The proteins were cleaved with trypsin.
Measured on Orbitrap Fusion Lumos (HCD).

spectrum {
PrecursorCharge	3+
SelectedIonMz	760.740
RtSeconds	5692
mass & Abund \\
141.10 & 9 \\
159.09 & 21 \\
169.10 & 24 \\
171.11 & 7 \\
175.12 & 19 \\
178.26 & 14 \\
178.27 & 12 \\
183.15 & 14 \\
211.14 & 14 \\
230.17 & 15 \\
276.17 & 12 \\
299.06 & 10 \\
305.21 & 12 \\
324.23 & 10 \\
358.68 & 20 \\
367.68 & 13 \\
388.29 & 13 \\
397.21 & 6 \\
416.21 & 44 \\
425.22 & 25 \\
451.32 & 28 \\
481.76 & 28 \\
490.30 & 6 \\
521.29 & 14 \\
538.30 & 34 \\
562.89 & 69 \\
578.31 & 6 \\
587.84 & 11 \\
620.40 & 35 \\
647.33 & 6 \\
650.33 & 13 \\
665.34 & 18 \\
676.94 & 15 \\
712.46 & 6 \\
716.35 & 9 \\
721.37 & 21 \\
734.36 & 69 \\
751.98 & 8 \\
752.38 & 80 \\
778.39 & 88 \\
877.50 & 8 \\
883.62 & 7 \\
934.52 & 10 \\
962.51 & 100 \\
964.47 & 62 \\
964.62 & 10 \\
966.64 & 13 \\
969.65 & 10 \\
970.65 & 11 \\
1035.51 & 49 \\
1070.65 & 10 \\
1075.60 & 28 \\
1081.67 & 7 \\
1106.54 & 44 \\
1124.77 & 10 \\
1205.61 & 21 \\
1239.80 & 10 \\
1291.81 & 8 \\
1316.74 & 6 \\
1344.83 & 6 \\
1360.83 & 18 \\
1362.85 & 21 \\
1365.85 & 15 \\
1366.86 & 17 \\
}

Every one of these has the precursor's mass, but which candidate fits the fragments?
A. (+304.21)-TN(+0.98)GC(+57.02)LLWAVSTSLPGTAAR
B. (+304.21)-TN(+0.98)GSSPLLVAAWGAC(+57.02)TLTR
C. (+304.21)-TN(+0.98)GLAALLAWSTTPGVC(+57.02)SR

B; (+304.21)-TN(+0.98)GSSPLLVAAWGAC(+57.02)TLTR.

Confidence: 98%
Ion assignments: 175.12 y1, 276.17 y2, 490.30 y4, 650.33 y5, 721.37 y6, 778.39 y7, 964.47 y8, 1035.51 y9, 1106.54 y10, 1205.61 y11, 521.29 b2, 578.31 b3, 665.34 b4, 752.38 b5, 962.51 b7, 1075.60 b8, 1316.74 b11, 647.33 b4-H2O, 734.36 b5-H2O, 934.52 a7, 171.11 int(VA), 183.15 int(PL-CO), 211.14 int(PL), 324.23 int(PLL), 159.09 imm W, 305.21 whole tag